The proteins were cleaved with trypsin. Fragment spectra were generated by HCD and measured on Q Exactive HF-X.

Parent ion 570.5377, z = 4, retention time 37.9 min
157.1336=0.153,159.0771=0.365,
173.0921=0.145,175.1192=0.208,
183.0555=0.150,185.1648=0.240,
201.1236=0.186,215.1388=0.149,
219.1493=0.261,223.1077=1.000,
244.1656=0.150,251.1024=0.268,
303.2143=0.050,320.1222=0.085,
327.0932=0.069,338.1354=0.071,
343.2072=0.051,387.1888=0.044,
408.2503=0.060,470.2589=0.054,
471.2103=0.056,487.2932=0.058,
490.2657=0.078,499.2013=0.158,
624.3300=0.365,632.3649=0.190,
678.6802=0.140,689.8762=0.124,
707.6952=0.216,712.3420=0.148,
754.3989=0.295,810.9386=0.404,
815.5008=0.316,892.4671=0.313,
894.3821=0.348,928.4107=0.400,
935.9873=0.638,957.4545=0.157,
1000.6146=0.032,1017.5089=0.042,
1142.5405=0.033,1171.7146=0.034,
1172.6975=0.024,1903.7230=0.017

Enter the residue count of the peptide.
A total of 19 residues.

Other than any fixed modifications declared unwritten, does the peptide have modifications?
None to report.

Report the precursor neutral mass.
With 1.00728 as the proton mass, (m/z − 1.00728) × 4 = 2278.122 Da.

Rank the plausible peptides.
SASYSYLEDRKPYSSRLEK
Estimated confidence: 0.99
Other contenders: none

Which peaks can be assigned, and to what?
mz,ion
159.0771,b2
320.1222,internal-SYS-18
338.1354,internal-SYS
490.2657,y8(2+)
624.3300,y15(3+)
632.3649,y5
678.6802,y16(3+)
689.8762,y11(2+)
707.6952,y17(3+)
754.3989,y12(2+)
810.9386,y13(2+)
892.4671,y14(2+)
935.9873,y15(2+)
1017.5089,y16(2+)

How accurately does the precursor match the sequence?
Theoretical m/z = 570.5380, thus error = -0.6 ppm.

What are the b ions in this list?
b2.

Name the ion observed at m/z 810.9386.
m/z 810.9386 corresponds to y13(2+), i.e. the last 13 residues (LEDRKPYSSRLEK), charge 2+.

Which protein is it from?
Protein phosphatase 1 regulatory subunit 12A (Ppp1r12a, Q9DBR7), residues 907 to 925.